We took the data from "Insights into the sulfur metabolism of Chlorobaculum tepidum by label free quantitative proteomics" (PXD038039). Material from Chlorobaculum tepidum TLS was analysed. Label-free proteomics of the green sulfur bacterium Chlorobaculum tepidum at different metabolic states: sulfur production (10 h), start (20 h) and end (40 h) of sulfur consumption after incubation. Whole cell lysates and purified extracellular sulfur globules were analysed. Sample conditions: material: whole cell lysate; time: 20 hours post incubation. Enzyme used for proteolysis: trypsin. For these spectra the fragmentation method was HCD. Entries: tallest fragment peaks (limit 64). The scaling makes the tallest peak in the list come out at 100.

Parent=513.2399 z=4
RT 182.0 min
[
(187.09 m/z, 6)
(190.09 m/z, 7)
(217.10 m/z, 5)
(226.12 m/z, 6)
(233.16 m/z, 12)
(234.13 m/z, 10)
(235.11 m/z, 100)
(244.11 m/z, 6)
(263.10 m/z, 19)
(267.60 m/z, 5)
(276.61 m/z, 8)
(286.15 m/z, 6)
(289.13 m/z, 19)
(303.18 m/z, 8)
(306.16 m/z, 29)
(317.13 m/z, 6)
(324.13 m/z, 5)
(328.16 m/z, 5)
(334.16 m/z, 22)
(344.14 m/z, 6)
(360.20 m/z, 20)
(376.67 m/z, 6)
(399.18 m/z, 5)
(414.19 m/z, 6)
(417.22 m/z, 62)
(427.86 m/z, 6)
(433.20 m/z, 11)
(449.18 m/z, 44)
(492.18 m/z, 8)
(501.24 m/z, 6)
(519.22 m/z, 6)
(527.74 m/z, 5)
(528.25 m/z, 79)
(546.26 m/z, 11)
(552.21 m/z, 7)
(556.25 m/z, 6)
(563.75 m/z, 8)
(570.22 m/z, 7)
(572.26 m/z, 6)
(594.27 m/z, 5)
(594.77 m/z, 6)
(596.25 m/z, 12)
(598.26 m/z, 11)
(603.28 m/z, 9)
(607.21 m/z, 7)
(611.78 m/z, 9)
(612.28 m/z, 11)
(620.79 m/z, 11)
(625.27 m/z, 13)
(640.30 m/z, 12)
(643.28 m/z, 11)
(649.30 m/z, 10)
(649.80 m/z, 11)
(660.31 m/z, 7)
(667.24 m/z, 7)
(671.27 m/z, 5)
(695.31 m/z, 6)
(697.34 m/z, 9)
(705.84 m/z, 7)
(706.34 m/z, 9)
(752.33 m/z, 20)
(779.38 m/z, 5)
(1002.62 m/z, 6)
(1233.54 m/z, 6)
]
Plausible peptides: {"DFWFIGPAFTALNEGGQR + an aluminium ion in place of three protons (+23.958 Da) (site open)": "fairly high, 90%"}
Protein match: Bacteriochlorophyll a protein (fmoA, Q46393)
Annotated peaks: 226.12 GPA internal, 235.11 a2, 263.10 b2, 276.61 y5-H2O++, 286.15 y2-NH3, 303.18 y2, 360.20 y3, 417.22 y4, 449.18 b3, 552.21 y5-H2O, 570.22 y5, 594.27 y11++, 594.77 y11++ iso1, 596.25 b4, 667.24 y6-NH3